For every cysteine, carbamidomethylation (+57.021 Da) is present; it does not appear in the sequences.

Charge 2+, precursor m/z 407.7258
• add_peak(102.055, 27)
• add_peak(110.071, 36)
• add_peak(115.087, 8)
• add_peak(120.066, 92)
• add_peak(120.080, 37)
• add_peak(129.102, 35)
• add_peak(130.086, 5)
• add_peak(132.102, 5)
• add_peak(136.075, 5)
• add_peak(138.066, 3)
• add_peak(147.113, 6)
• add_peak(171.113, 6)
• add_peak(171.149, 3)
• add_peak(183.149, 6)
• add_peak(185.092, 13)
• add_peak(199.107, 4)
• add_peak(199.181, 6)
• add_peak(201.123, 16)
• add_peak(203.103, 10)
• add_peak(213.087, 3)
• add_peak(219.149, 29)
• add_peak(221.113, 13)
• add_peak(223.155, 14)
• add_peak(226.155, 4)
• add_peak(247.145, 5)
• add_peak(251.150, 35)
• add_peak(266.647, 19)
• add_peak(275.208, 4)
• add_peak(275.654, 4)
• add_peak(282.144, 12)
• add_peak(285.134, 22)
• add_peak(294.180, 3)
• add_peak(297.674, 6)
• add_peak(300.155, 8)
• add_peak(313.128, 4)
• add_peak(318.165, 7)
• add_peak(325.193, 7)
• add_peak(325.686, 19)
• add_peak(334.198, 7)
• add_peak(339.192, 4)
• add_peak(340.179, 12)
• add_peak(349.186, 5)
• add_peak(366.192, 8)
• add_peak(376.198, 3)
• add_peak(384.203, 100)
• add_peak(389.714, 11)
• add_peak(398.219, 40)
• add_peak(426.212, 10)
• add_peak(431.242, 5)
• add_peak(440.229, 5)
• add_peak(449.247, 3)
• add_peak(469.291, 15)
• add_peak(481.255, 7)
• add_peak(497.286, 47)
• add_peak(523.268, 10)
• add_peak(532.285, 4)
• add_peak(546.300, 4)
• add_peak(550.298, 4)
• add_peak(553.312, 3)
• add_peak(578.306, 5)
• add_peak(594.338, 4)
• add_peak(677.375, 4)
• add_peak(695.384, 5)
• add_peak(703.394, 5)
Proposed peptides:
  VFHLPTT: 95%
PTMs: none | Molecular formula: C39H59N9O10 | Calculated mass: 813.4385 Da | Error: -1.8 ppm | Cleavages seen: 5 of 6 | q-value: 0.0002 | Species: Homo sapiens | Measured neutral mass: 813.437 Da
Marked peaks: 102.055 y1-H2O | 110.071 Imm-H | 120.066 y1 | 120.080 Imm-F | 171.113 internal PT-CO | 199.107 internal PT | 203.103 y2-H2O | 219.149 a2 | 221.113 y2 | 223.155 internal HL-CO | 247.145 b2 | 251.150 internal HL | 275.654 y5-H2O 2+ | 285.134 internal FH | 297.674 b5 2+ | 300.155 y3-H2O | 318.165 y3 | 339.192 b6-H2O 2+ | 349.186 y6-H2O 2+ | 366.192 b3-H2O | 384.203 b3 | 398.219 internal FHL | 449.247 internal HLPT | 469.291 a4 | 497.286 b4 | 550.298 y5-H2O | 594.338 b5 | 677.375 b6-H2O | 695.384 b6

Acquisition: Sample organism: Homo sapiens. Recorded for this sample: material: brain; extract: sarkosyl-insoluble fraction; method: label-free LC-MS/MS, Q Exactive Plus. Protein digestion was performed with trypsin. Method used for fragmentation: HCD.